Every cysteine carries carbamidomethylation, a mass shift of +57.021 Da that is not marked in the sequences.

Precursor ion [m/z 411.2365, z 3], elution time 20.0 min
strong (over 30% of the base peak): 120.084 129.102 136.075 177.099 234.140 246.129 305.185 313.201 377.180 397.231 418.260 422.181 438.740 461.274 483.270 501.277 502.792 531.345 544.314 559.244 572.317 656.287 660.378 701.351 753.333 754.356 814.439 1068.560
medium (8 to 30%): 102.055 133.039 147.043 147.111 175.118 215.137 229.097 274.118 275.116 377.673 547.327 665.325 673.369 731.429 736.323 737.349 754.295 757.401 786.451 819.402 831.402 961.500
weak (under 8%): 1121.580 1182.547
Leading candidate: RGVTSAELLASK
How sure: confident
Chemical formula: C52H94N16O18 | Matched intensity: 36% | Backbone bonds with an ion: 7 of 11 | Precursor neutral mass: 1230.688 Da | Residues whose order the peaks leave open: R1-V3, T4-S5, A10-S11
Identified fragments: 147.11 (y1), 305.19 (y3), 418.26 (y4), 531.35 (y5), 731.43 (y7), 313.20 (b3), 501.28 (b5), 572.32 (b6), 701.35 (b7), 814.44 (b8), 129.10 (y1-H2O), 483.27 (b5-H2O), 1068.56 (b11-NH3), 102.06 (imm E)

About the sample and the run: Source organism: Cyprinus carpio. The sample: material: skin mucus; treatment: Ichthyophthirius multifiliis exposure by cohabitation; time: 9 days post-exposure; group: exposed 9 days. Proteins were subjected to digestion with trypsin. Instrument used: TripleTOF 5600.